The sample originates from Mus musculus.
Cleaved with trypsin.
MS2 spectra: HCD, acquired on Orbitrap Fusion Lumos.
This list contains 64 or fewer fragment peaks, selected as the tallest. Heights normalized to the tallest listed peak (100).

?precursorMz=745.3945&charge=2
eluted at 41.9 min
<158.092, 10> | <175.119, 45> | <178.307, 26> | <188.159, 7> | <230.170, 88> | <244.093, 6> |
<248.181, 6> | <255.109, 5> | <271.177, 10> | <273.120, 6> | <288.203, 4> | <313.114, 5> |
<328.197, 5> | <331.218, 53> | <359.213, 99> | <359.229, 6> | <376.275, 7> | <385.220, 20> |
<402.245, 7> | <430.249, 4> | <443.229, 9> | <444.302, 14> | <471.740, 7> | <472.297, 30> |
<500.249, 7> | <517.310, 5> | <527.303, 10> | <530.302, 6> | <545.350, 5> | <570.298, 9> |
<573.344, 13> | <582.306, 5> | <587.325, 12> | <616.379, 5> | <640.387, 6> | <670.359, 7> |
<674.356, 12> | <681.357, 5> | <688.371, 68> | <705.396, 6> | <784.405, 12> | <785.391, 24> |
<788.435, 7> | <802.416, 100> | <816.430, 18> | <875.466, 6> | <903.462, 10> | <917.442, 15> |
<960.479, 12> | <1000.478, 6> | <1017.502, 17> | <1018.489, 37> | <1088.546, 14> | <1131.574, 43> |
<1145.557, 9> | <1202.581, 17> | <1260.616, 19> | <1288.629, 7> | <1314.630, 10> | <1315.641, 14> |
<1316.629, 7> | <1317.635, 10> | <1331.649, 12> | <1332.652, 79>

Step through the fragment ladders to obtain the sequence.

The precursor is at m/z 745.3945, its charge is 2+, and its neutral mass is 1488.774 Da.

y series read C-terminus first; origin at water plus a proton (19.018):
y1 175.119: +156.101 = R
y2 288.203: +113.084 = L/I
y ion 402.245: +114.042 = maybe N, or G + G
y ion 530.302: +128.057 = possibly Q, or A + G
y ion 587.325: +57.023 = G
y ion 674.356: +87.031 = S
y ion 802.416: +128.060 = Q
y ion 917.442: +115.026 = D
y ion 1018.489: +101.047 = T
y ion 1131.574: +113.085 = L/I
The last y ion falls 358.21 short of MH+, which corresponds to E with the terminal +229.16

b series | from N-terminus | start H+ (1.007):
b1 359.213: +358.206 = E with the terminal +229.16
b2 472.297: +113.084 = L/I
b3 573.344: +101.047 = T
b4 688.371: +115.027 = D
b5 816.430: +128.059 = Q
b6 903.462: +87.032 = S
b7 960.479: +57.017 = G
b8 1017.502: +57.023 = G
b9 1088.546: +71.044 = A
b10 1145.557: +57.011 = G
b11 1202.581: +57.024 = G
MH+ - H2O - last b ion: 269.19 = possibly L/I + R

Match: [TMT6plex]-EITDQSGGAGGLR, calculated mass 1488.774 Da. These steps cannot tell L from I.

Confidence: 99%
Peak annotations: 158.092 = y1-NH3+, 175.119 = y1+, 230.170 = tag ion, 244.093 = DQ internal, 255.109 = QSG-H2O internal, 271.177 = y2-NH3+, 273.120 = QSG internal, 288.203 = y2+, 328.197 = y3-NH3+, 331.218 = a1+, 359.213 = b1+, 385.220 = y4-NH3+, 402.245 = y4+, 444.302 = a2+, 472.297 = b2+, 530.302 = y6+, 545.350 = a3+, 570.298 = y7-NH3+, 573.344 = b3+, 587.325 = y7+, 670.359 = b4-H2O+, 674.356 = y8+, 688.371 = b4+, 784.405 = y9-H2O+, 785.391 = y9-NH3+, 788.435 = a5+, 802.416 = y9+, 816.430 = b5+, 875.466 = a6+, 903.462 = b6+, 917.442 = y10+, 960.479 = b7+, 1000.478 = b8-NH3+, 1017.502 = b8+, 1018.489 = y11+, 1088.546 = b9+, 1131.574 = y12+, 1145.557 = b10+, 1202.581 = b11+